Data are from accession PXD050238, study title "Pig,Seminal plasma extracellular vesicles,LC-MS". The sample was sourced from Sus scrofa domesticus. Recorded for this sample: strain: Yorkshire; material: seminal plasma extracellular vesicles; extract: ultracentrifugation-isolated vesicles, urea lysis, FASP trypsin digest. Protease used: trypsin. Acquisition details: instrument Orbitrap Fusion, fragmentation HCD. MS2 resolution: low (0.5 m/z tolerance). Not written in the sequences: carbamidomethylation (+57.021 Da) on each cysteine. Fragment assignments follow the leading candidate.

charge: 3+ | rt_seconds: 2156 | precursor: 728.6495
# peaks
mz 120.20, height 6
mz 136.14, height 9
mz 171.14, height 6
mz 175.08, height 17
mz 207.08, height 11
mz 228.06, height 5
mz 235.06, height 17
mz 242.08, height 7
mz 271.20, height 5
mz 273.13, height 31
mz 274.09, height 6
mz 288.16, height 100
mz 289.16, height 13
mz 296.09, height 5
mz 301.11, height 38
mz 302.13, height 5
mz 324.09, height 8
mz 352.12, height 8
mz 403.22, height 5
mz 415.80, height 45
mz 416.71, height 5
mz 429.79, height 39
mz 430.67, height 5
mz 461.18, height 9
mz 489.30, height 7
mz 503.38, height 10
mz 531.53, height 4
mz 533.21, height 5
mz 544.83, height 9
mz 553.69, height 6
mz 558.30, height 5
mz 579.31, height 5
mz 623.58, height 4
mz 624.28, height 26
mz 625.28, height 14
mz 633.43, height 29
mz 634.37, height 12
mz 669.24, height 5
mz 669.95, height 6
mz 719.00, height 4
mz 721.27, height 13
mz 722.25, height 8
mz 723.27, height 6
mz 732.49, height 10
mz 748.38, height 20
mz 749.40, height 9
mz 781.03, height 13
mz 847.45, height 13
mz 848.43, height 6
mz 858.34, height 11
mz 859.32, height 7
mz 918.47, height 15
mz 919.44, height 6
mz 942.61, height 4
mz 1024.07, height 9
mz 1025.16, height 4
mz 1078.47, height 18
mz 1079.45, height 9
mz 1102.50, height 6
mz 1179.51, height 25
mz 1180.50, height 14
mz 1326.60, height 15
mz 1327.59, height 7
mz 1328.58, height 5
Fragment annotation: y1 (175.08), y2 (288.16), y3 (403.22), y5 (633.43), y6 (748.38), y7 (847.45), y8 (918.47), y9 (1078.47), y10 (1179.51), y11 (1326.60), y12^2+ (732.49), y13^2+ (781.03), y15^2+ (942.61), y16^2+ (1024.07), b2 (301.11), b3 (461.18), b4 (624.28), b5 (721.27), b6 (858.34), b6^2+ (429.79), b7^2+ (503.38), b8^2+ (553.69), b10^2+ (669.24), b11^2+ (719.00), y2-NH3 (271.20), b8-H2O^2+ (544.83), a2 (273.13), imm F (120.20), imm Y (136.14), b4 M+1 (625.28), y5 M+1 (634.37), b5 M+1 (722.25), y6 M+1 (749.40), y7 M+1 (848.43), b6 M+1 (859.32), y8 M+1 (919.44), y9 M+1 (1079.45), y10 M+1 (1180.50), y11 M+1 (1327.59)
Match: HYCYPHFTCAVDTEN[Deamidated]IR (secure, 99%)
Mods: deamidation on N15
Elemental formula: C95H134N26O30S2
Matched intensity: 75%
Cleavages seen: 15 of 16
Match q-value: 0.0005
Order not shown by the fragments: T13-E14